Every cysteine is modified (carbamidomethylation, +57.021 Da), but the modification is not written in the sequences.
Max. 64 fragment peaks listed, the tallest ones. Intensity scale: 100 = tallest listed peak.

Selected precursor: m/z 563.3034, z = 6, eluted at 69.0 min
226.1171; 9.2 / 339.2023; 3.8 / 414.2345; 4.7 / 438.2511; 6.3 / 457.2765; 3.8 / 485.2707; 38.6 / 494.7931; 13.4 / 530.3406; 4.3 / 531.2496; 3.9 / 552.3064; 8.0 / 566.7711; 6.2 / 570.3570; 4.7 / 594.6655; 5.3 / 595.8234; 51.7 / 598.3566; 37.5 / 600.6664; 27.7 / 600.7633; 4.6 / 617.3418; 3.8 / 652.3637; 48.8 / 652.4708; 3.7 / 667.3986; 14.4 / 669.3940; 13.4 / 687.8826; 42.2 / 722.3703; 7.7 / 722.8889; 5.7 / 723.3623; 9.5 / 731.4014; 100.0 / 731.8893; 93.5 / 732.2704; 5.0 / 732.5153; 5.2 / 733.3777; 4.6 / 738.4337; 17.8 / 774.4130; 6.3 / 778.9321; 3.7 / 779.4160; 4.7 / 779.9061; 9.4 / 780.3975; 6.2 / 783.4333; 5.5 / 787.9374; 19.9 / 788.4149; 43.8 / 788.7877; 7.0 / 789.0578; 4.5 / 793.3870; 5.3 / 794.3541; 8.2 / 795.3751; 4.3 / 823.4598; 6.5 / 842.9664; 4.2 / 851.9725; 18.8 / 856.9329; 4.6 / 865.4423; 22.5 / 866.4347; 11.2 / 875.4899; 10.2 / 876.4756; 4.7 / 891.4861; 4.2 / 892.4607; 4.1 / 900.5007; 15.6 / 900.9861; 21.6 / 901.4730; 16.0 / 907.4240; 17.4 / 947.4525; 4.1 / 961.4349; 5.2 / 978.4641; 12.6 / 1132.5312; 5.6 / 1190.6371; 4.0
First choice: KVADALANAAGHLDDLPGALSALSDLHAHK(+114.04)LR
Match confidence: confident, 99%
Alternative assignments: none in contention
PTMs: a diglycine remnant of ubiquitin on K30
Error: -2.6 ppm
Share of listed intensity explained: 67%
Bonds covered: 19 of 31
Observed mass: 3373.777 Da
Interpreted peaks: y12++ 731.40 | y9++ 595.82 | y10++ 652.36 | b16++ 788.41 | y11++ 687.88 | b5+ 485.27 | b6+ 598.36 | y16+++ 600.67 | b18++ 865.44 | y13++ 787.94 | y15++ 851.97 | y5+ 738.43 | y16++ 900.50 | y4+ 667.40 | b7+ 669.39 | y7++ 494.79 | y6+ 875.49 | int(PGA) 226.12 | y8++ 552.31 | y14++ 823.46 | y6++ 438.25 | y12-NH3++ 722.89 | b8+ 783.43 | b4+ 414.23 | a6+ 570.36 | b18-NH3++ 856.93 | y3+ 530.34 | y16-H2O++ 891.49 | y15-H2O++ 842.97 | y9+ 1190.64 | a5+ 457.28 | int(LPGA) 339.20 | y13-H2O++ 778.93

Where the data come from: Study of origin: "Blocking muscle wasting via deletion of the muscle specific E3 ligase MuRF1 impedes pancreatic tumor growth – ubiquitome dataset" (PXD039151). Organism of origin: Mus musculus. Recorded for this sample: material: tibialis anterior muscle (pooled); extract: diGly (K-ε-GG) ubiquitin remnant peptide enrichment. Peptides were produced with trypsin as the protease. Data were collected with HCD fragmentation on Orbitrap Fusion Lumos.